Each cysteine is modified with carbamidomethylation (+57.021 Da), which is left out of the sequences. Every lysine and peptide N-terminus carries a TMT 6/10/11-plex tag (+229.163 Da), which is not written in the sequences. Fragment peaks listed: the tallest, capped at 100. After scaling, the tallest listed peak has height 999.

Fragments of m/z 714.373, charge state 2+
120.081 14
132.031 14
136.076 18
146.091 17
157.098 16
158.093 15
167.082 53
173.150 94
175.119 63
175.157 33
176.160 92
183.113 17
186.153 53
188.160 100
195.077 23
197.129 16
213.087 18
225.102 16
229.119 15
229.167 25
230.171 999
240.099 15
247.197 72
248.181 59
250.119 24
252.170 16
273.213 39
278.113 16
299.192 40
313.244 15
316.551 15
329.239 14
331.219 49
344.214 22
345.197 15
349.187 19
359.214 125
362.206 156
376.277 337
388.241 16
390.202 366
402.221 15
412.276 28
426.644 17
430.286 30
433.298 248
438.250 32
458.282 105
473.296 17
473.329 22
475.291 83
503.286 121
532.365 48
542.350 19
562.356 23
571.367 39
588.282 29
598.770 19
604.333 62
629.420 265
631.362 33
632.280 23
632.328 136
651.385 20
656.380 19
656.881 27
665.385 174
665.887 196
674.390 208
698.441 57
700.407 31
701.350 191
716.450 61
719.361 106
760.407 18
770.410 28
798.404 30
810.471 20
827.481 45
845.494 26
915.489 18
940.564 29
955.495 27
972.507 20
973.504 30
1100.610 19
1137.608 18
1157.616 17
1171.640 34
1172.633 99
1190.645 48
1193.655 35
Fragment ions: y1 +K at 376.277 | y2 +G at 433.298 | y3 +V at 532.365 | y4 +P at 629.420 | b1 +C at 390.202 | b2 +L at 503.286 | b3 +E at 632.328 | y5-H3PO4 at 698.441 | y6-H3PO4 at 827.481 | y7-H3PO4 at 940.564 | b4-H3PO4 at 701.350 | b5-H3PO4 at 798.404 | a1 at 362.206 | a2 at 475.291 | a3 at 604.333 | precursor-H3PO4(2+) at 665.385 | tag ion at 230.171 | precursor-H3PO4(2+)+i at 665.887
Likeliest peptide: CLES[Phospho]PVGK, very strong, 99%
Modifications: phosphorylation on S4
Chemical formula: C53[13C]8H105N12[15N]2O20PS
Theoretical neutral mass: 1426.7297 Da
Share of listed intensity explained: 57%
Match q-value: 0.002
Protein: Casein kinase I isoform alpha (Csnk1a1, E9Q3W1)
Residues: 153-160
Order taken from the database: none

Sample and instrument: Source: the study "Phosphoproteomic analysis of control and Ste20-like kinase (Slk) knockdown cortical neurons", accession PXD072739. Sample species: Mus musculus. The sample: material: cultured cortical neurons; time: 14-15 days in vitro; medium: Basal Medium Eagle with B-27, FBS, glucose, L-glutamine; extract: phosphopeptide enrichment; mixed conditions: control vector (channels 126-128C) and Slk knockdown shRNA (channels 129N-131). Proteins were digested with trypsin. Acquired on Q Exactive with HCD.